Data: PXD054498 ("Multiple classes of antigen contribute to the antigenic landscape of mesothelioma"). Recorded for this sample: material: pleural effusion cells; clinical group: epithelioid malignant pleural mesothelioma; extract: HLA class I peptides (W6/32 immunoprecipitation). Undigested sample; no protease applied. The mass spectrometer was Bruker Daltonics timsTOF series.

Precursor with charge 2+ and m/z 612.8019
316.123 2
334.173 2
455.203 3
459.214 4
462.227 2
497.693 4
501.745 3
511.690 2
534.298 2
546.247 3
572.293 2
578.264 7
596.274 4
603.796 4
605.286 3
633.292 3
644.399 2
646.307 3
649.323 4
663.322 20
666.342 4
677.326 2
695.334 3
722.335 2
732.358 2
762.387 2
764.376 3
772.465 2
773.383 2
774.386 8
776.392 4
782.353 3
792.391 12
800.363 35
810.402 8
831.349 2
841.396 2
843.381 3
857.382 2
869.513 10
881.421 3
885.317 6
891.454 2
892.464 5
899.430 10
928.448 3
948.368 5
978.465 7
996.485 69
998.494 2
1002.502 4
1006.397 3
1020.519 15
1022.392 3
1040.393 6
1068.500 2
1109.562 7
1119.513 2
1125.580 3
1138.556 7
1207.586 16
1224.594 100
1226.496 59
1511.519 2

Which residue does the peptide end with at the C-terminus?
The residue is tryptophan (W).

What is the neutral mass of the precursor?
1223.589 Da [(m/z − 1.00728) × 2].

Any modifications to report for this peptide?
The answer is no.

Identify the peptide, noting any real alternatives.
* DLPVHSNKEW - 99%

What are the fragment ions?
462.227 (y3), 800.363 (y6), 899.430 (y7), 996.485 (y8), 1109.562 (y9), 649.323 (b6), 891.454 (b8), 1020.519 (b9), 316.123 (y2-18), 782.353 (y6-18), 881.421 (y7-18), 978.465 (y8-18), 1002.502 (b9-18), 501.745 (b9-18^2+), 603.796 (precursor-18^2+), 1224.594 (precursor), 459.214 (SNKE internal)